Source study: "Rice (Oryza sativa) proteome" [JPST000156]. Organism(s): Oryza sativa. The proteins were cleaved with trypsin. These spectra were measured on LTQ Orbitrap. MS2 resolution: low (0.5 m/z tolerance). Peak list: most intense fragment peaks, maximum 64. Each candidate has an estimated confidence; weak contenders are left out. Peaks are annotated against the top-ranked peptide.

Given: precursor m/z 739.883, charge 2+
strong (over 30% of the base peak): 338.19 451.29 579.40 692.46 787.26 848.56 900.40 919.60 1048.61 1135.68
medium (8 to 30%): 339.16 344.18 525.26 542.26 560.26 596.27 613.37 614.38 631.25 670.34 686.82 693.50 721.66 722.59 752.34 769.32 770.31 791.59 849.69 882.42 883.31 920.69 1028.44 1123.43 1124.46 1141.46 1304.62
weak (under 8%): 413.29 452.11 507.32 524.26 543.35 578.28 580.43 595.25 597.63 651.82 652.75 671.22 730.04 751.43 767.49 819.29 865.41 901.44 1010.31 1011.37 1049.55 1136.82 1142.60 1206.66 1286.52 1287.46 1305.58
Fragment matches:
y(7)	848.56
y(5)	692.46
y(8)	919.60
y(4)	579.40
y(10)	1135.68
y(9)	1048.61
y(2)	338.19
b(10)	900.40
y(3)	451.29
b(9)	787.26
b(9)-NH3	770.31
b(12)	1141.46
b(9)-H2O	769.32
b(7)-H2O	613.37
b(6)-H2O	542.26
y(6)	791.59
b(10)-H2O	882.42
b(13)	1304.62
b(7)	631.25
b(11)	1028.44
y(7) isotope	849.69
b(6)	560.26
y(9) 2+	525.26
y(5) isotope	693.50
y(8) isotope	920.69
b(8)-H2O	670.34
b(4)	344.18
b(12) isotope	1142.60
y(12)-H2O 2+	651.82
y(11)	1206.66
y(10) isotope	1136.82
y(4) isotope	580.43
b(10) isotope	901.44
y(3) isotope	452.11
y(9) isotope	1049.55
b(5)-H2O	413.29
b(13) isotope	1305.58
Sequence: TGNASEAGVIQLYR, near certain
Modifications: none; Formula: C63H103N19O22; Matched intensity: 80%; Backbone bonds with an ion: 11 of 13; Source protein: phosphoribosylformylglycinamidine synthase (B1099D03.28, Q5N8R3); Organism: Oryza sativa; Residues whose order the peaks leave open: T1-N3